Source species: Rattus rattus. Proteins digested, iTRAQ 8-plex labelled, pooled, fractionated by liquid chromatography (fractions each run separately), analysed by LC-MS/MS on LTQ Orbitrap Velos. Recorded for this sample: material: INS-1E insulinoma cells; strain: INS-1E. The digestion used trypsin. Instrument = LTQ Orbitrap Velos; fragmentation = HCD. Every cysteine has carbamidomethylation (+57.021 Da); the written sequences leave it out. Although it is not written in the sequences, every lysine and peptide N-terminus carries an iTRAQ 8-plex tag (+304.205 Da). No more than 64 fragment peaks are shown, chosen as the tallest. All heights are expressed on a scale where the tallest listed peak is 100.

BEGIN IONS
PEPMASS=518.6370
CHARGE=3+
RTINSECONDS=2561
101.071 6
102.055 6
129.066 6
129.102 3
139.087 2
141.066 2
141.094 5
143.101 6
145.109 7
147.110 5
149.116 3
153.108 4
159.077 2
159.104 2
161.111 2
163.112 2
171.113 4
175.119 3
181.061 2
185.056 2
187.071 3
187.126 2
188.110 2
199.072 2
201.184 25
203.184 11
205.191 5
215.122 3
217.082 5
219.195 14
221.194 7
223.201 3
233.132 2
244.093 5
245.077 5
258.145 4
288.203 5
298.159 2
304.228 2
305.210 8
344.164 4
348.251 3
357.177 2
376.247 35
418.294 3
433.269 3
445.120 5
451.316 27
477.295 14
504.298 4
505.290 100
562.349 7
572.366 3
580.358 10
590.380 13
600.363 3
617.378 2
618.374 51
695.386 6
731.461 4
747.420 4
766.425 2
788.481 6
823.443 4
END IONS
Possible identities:
1. AELLGADEK (near certain)
Formula: C54[13C]14H116N16[15N]2O22; Mass error: -1.9 ppm; Cleavages seen: 8 of 8; From protein: Equilibrative nucleoside transporter 2 (Slc29a2, O54699); Residues: 237-245; Neutral mass: 1552.889 Da
Assignments: 101.071 [int. GA-CO] | 102.055 [E immonium] | 129.066 [int. GA] | 159.077 [int. AD-CO] | 171.113 [int. LG] | 187.071 [int. AD] | 217.082 [int. DE-CO] | 244.093 [int. GAD] | 245.077 [int. DE] | 305.210 [cleaved tag] | 348.251 [a1] | 357.177 [int. LGAD] | 376.247 [b1] | 451.316 [y1] | 477.295 [a2] | 505.290 [b2] | 562.349 [y2-H2O] | 580.358 [y2] | 590.380 [a3] | 600.363 [b3-H2O] | 618.374 [b3] | 695.386 [y3] | 731.461 [b4] | 766.425 [y4] | 788.481 [b5] | 823.443 [y5]